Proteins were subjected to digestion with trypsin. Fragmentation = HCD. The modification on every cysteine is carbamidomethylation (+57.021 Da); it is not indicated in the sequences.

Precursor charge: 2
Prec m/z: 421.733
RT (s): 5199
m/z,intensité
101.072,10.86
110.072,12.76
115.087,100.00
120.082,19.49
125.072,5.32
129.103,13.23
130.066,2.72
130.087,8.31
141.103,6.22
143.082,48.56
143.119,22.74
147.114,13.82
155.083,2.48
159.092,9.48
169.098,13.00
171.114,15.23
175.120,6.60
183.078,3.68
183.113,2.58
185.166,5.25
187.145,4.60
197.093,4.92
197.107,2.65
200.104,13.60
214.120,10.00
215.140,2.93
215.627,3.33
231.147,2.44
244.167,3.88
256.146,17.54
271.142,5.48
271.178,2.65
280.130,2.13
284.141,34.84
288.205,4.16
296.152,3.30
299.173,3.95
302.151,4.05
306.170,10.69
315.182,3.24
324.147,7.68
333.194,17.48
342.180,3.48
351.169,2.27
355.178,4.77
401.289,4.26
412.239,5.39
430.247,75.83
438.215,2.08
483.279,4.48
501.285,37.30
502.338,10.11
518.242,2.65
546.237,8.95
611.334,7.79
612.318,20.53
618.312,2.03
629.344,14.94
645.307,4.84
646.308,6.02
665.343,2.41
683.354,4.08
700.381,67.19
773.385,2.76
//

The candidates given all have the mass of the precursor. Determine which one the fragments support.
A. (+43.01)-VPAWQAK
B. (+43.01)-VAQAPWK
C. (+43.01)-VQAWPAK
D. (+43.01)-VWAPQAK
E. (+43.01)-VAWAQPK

(+43.01)-VAQAPWK, candidate B. The matched b and y ions number 3 for A, 9 for B, 6 for C, 3 for D and 6 for E.

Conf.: 99%
Peak identities: 101.072 [immonium Q], 115.087 [a1], 129.103 [y1-H2O], 130.087 [y1-NH3], 141.103 [AP-CO internal], 143.082 [b1], 147.114 [y1], 159.092 [immonium W], 169.098 [AP internal], 200.104 [AQ internal], 214.120 [b2], 256.146 [PW-CO internal], 271.142 [AQA internal], 284.141 [PW internal], 315.182 [y2-H2O], 333.194 [y2], 342.180 [b3], 355.178 [APW internal], 412.239 [y3-H2O], 430.247 [y3], 501.285 [y4], 612.318 [y5-NH3], 629.344 [y5], 683.354 [y6-NH3], 700.381 [y6]